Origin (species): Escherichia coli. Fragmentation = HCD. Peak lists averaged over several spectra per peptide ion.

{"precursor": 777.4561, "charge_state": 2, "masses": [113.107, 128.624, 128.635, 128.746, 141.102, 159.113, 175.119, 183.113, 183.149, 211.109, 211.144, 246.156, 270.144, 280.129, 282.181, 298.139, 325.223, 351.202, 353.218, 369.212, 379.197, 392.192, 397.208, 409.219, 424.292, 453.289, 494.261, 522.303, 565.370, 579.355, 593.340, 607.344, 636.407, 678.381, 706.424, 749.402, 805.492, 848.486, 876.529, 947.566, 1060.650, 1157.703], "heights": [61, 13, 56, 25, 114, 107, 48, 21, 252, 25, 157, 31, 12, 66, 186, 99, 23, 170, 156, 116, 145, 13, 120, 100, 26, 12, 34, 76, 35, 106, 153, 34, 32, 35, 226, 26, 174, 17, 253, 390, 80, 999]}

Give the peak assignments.
y1 175.12, y2 246.16, y3 409.22, y4 522.30, y5 593.34, y6 706.42, y7 805.49, y8 876.53, y9 947.57, y10 1060.65, y11 1157.70, y11 2+ 579.36, b2 211.11, b3 298.14, b4 397.21, b5 494.26, b6 607.34, b7 678.38, b9 848.49, y3-NH3 392.19, b3-H2O 280.13, b4-H2O 379.20, a2 183.11, a3 270.14, a4 369.21, int(PL-CO) 183.15, int(PL) 211.14, int(PLA) 282.18, int(PLAA) 353.22, int(PLAAVL) 565.37

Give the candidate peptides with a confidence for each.
1. Q(-17.03)VSVPLAAVLAIYAR - 99%

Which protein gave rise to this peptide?
Stringent starvation protein B (sspB, P0AFZ3), residues 82 to 96.

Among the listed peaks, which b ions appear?
b2, b3, b4, b5, b6, b7 and b9.

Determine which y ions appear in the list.
y1, y2, y3, y4, y5, y6, y7, y8, y9, y10 and y11.